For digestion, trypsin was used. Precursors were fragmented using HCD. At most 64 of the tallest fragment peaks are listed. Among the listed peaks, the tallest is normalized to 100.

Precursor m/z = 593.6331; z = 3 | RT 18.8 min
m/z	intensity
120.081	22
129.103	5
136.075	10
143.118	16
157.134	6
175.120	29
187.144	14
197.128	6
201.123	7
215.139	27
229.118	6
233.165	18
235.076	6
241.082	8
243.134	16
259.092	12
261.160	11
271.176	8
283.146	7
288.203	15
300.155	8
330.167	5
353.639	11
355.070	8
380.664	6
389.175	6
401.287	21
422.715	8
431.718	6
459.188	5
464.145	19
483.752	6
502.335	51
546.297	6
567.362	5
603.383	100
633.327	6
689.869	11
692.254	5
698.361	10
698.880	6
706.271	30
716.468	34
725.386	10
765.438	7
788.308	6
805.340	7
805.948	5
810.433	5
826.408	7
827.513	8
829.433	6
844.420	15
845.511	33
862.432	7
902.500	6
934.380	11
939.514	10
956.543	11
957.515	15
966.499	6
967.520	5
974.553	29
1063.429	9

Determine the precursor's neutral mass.
(m/z − 1.00728) × 3 = 1777.877 Da.

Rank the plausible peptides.
LESM(+15.99)NDVEELTTLLR - near certain, 99%

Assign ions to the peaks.
603.383: y(5) | 502.335: y(4) | 716.468: y(6) | 845.511: y(7) | 706.271: b(6) | 974.553: y(8) | 175.120: y(1) | 215.139: a(2) | 401.287: y(3) | 464.145: int SM(+15.99)ND | 243.134: b(2) | 288.203: y(2) | 259.092: int EE | 934.380: b(8) | 956.543: y(8)-H2O | 1063.429: b(9) | 241.082: int EE-H2O | 271.176: y(2)-NH3 | 805.340: b(7) | 201.123: int VE-CO | 229.118: int VE | 235.076: int SM(+15.99) | 788.308: b(7)-NH3 | 330.167: b(3) | 459.188: b(4)-H2O

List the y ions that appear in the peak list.
y1, y2, y3, y4, y5, y6, y7 and y8.

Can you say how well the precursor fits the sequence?
Computed m/z 593.6329, giving +0.4 ppm error.